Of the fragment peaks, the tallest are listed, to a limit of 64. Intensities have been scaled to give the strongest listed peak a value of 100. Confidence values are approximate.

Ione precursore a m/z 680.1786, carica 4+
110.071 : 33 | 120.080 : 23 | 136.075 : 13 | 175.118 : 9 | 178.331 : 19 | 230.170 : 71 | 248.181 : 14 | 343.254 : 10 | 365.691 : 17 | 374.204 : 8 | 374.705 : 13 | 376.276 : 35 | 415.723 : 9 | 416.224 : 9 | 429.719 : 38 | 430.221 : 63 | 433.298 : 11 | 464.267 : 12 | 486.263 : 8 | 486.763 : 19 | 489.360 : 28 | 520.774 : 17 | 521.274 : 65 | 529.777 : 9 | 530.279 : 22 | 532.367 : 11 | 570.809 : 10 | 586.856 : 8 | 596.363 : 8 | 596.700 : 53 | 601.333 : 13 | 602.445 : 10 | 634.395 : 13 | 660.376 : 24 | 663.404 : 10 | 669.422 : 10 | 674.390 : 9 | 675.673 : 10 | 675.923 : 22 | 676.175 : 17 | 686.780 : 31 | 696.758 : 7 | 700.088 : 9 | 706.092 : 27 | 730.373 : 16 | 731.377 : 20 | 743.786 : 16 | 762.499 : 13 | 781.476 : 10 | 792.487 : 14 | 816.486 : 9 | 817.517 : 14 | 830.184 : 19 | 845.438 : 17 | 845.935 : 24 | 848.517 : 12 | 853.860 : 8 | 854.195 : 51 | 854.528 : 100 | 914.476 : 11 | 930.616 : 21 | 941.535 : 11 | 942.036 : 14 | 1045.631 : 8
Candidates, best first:
* (+229.16)-LTTDK(+229.16)ANIK(+229.16)DLSQILK(+229.16) 99%
Modifications: a TMT 6/10/11-plex tag on the N-terminus, a TMT 6/10/11-plex tag on K5, a TMT 6/10/11-plex tag on K9 and a TMT 6/10/11-plex tag on K16; Formula: C111[13C]16H221N25[15N]4O34; Cleavages seen: 8 of 15; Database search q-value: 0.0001; Neutral mass: 2716.685 Da; Stretches of unproven order: T2-D4, K5-D10
Assigned peaks:
mz,ion
376.276,y1
489.360,y2
602.445,y3
930.616,y6
686.780,y12^3
792.487,y15^3
343.254,b1
660.376,b4
596.700,b10^3
634.395,b11^3
663.404,b12^3
706.092,b13^3
743.786,b14^3
781.476,b15^3
675.673,parent-H2O^4
675.923,parent-NH3^4
230.170,cleaved tag
676.175,parent-NH3^4 iso1

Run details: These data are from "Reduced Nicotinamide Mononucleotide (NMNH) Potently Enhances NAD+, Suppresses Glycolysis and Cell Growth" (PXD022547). Taxon: Homo sapiens. The protease used was trypsin. Recorded with HCD fragmentation (instrument: Orbitrap Fusion Lumos).